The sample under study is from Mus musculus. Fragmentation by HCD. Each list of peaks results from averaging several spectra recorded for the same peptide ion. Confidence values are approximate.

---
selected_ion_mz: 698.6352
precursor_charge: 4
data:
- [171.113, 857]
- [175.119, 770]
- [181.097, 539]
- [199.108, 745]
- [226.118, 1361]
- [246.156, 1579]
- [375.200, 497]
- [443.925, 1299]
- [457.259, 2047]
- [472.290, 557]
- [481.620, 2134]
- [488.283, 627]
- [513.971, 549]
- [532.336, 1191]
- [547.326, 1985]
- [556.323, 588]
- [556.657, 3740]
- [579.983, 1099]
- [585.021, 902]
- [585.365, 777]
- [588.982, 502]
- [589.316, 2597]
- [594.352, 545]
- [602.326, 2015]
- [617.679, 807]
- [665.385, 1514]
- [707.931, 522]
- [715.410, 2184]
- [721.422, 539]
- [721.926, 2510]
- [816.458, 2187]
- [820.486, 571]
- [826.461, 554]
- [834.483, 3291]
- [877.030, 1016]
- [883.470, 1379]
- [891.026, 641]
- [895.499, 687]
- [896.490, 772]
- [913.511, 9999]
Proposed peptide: (itraq4)-K(itraq4)DGEK(itraq4)RNS(ph)LPQIPTLNLEAR
Probability correct: 99%
Alternatives: none close
Chemical formula: C109[13C]9H204N34[15N]3O38P | Calculated monoisotopic mass: 2790.5119 Da | Cleavages seen: 10 of 19 | Protein: Protein-tyrosine kinase 2-beta (Ptk2b, Q9QVP9) | Position in protein: 368-387
Marked peaks:
PT-CO internal	171.113
y1	175.119
PT-H2O internal	181.097
PT internal	199.108
PQ internal	226.118
y2	246.156
y3	375.200
y8^2	457.259
y4	488.283
b2	532.336
b11^3	589.316
y5	602.326
b8-H3PO4^2	665.385
y6	715.410
b9-H3PO4^2	721.926
y7	816.458
b11-H3PO4^2	834.483
b11^2	883.470
b12-H3PO4^2	891.026
y8-H2O	895.499
y8-NH3	896.490
y8	913.511